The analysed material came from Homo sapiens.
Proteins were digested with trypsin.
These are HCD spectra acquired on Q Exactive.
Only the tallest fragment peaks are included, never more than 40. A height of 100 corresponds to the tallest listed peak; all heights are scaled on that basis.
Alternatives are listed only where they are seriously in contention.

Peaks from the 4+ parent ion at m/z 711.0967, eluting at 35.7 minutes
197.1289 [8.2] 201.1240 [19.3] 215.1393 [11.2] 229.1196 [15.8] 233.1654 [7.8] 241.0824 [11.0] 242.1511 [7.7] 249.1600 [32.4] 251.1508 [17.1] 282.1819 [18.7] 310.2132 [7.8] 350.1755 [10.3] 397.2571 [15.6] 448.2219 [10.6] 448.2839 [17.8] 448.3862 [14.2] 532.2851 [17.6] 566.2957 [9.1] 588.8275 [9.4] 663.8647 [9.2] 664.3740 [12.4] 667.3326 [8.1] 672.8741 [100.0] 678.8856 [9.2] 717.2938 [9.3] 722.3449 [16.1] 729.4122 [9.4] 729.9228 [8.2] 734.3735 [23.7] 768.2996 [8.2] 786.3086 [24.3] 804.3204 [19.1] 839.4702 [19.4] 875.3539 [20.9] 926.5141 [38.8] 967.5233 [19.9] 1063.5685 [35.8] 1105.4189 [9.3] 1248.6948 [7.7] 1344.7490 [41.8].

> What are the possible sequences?
VETVHC(triox)SAC(cam)SVYIPALHSSVQQHLK
Confidence: 0.90

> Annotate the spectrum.
201.1240 = a2; 229.1196 = b2; 251.1508 = int(LH); 282.1819 = int(IPA); 397.2571 = y3; 532.2851 = y9(2+); 566.2957 = b5; 588.8275 = y10(2+); 663.8647 = y12-H2O(2+); 672.8741 = y12(2+); 717.2938 = b6; 729.4122 = y13(2+); 786.3086 = b7-H2O; 804.3204 = b7; 839.4702 = y7; 875.3539 = b8; 926.5141 = y8; 1063.5685 = y9; 1344.7490 = y12

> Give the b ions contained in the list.
b2, b5, b6, b7 and b8.

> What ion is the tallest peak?
Peak m/z 672.8741 -> y12(2+): the last 12 residues (PALHSSVQQHLK), charge 2+.

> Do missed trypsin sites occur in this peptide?
Zero.

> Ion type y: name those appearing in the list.
y3, y7, y8, y9, y10, y12 and y13.